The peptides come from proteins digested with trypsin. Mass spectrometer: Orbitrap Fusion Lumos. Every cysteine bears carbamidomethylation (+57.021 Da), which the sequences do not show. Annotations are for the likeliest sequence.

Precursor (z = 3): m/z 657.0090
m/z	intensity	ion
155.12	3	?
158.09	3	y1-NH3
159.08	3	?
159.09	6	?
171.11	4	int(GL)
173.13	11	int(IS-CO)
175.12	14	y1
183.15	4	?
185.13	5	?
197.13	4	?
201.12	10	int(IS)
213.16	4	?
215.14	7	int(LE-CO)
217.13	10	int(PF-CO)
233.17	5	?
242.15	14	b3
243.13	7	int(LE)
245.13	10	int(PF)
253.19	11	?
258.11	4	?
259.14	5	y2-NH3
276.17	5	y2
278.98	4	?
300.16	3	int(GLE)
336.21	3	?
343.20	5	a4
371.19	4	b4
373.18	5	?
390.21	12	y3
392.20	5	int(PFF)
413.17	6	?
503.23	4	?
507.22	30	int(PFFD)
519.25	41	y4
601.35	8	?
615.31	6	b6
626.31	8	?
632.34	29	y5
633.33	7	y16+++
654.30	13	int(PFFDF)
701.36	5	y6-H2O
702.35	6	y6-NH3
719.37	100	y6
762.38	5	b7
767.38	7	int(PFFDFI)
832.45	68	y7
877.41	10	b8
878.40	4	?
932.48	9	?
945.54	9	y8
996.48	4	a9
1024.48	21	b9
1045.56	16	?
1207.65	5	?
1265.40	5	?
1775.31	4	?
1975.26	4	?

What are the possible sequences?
{"AGLEPFFDFIISIENTR": "99%"}